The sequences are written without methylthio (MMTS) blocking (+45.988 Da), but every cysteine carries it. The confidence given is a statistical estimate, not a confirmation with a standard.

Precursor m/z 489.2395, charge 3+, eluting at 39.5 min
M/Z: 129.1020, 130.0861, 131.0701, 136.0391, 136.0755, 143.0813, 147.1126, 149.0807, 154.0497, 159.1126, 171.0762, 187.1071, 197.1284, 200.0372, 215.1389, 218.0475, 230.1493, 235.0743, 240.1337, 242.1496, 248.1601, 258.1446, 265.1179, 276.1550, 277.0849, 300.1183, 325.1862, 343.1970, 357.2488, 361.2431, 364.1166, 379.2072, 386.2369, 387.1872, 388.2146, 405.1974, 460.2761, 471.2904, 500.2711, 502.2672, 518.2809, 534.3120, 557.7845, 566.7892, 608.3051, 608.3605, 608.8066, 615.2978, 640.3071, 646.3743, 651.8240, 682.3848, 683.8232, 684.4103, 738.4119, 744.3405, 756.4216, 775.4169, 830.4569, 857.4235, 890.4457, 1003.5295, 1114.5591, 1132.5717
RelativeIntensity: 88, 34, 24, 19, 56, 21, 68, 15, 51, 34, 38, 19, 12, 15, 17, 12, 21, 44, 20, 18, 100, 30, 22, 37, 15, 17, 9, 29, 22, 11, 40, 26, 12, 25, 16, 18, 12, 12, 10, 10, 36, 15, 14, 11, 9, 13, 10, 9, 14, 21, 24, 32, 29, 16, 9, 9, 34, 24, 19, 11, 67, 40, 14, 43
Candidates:
- VSM[Oxidation]EIDEKIEEK 99%
Mods: oxidation on M3
Chemical formula: C61H104N14O25S
Calculated mass: 1464.7018 Da
Matched intensity: 50%
Source protein: DEK-C domain-containing protein (AXG93_2958s1190, A0A176VFR9)
Species: Marchantia polymorpha
Observed mass: 1464.697 Da
Annotation: {"y1-H2O": 129.1020, "y1-NH3": 130.0861, "y1": 147.1126, "a2": 159.1126, "b2": 187.1071, "y2-H2O": 258.1446, "y2": 276.1550, "SM[Oxidation]E internal": 364.1166, "y6-H2O++": 379.2072, "y3-H2O": 387.1872, "y6++": 388.2146, "y3": 405.1974, "y4-H2O": 500.2711, "y8++": 502.2672, "y4": 518.2809, "y9-H2O++": 557.7845, "y9++": 566.7892, "y10-CH4SO++": 608.3051, "y10-CH4SO++ iso1": 608.8066, "y10++": 640.3071, "y5": 646.3743, "y11-CH4SO++": 651.8240, "y11++": 683.8232, "y6": 775.4169, "y7": 890.4457, "y8": 1003.5295, "y9-H2O": 1114.5591, "y9": 1132.5717}

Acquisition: Species sampled: Marchantia polymorpha. The proteins had been digested by trypsin. Acquisition details: instrument Orbitrap Exploris 480, fragmentation HCD.